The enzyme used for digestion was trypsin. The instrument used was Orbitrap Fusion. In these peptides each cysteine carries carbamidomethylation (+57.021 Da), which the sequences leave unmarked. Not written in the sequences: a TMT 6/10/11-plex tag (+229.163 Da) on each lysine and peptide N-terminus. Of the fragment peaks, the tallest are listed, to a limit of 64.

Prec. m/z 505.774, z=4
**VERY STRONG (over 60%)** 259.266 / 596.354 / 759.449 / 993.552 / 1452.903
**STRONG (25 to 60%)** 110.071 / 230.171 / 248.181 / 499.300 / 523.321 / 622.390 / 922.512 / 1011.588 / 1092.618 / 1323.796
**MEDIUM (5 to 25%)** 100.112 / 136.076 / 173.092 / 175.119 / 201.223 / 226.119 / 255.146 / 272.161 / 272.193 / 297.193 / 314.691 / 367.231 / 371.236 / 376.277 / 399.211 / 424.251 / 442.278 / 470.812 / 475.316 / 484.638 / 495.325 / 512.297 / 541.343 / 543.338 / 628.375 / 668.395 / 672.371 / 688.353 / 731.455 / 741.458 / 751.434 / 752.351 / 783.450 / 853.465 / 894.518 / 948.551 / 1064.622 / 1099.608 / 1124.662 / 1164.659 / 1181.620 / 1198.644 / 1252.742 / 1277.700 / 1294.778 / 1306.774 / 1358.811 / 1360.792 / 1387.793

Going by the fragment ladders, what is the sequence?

A neutral mass of 2019.067 Da follows from the precursor at m/z 505.774 with charge 4+.

y ions, from the C-terminus, starting at water plus a proton (19.018):
y1 175.119: +156.101 = R
y(n) 442.278: +267.159 = unidentified residues
y(n) 499.300: +57.022 = G
y(n) 596.354: +97.054 = P
From: last y ion; to: whole peptide (MH+); difference: 1423.72 = unidentified residues

Reading the b ions from the N-terminus, with a proton (1.007) as the start:
b1 367.231: +366.224 = H with the terminal +229.16
b2 424.251: +57.020 = G
b3 523.321: +99.070 = V
b4 622.390: +99.069 = V
b5 759.449: +137.059 = H
b6 922.512: +163.063 = Y
b7 993.552: +71.040 = A
b8 1092.618: +99.066 = V
b10 1277.700: +185.082 = tentatively A + N, or G + Q, order unknown

The complement of y 596.354 lies 147.03 from b 1277.700: M(+15.99)

From these steps alone: HGVVHYAV[gap 185.082]M[Oxidation]PG[gap 267.159]R.

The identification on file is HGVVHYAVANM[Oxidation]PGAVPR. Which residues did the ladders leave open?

AN accounts for the 185.082 gap (calc. 185.080).
AVP accounts for the 267.159 gap (calc. 267.158).
The whole peptide comes to 2019.068 Da, against 2019.067 measured.

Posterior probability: 99%
Fragment annotation: 110.071 is H immonium | 136.076 is Y immonium | 175.119 is y1 | 226.119 is int(PGA) | 230.171 is cleaved tag | 255.146 is y2-NH3 | 367.231 is b1 | 424.251 is b2 | 442.278 is y4 | 495.325 is a3 | 499.300 is y5 | 523.321 is b3 | 596.354 is y6 | 622.390 is b4 | 731.455 is a5 | 759.449 is b5 | 894.518 is a6 | 922.512 is b6 | 993.552 is b7 | 1064.622 is a8 | 1092.618 is b8 | 1277.700 is b10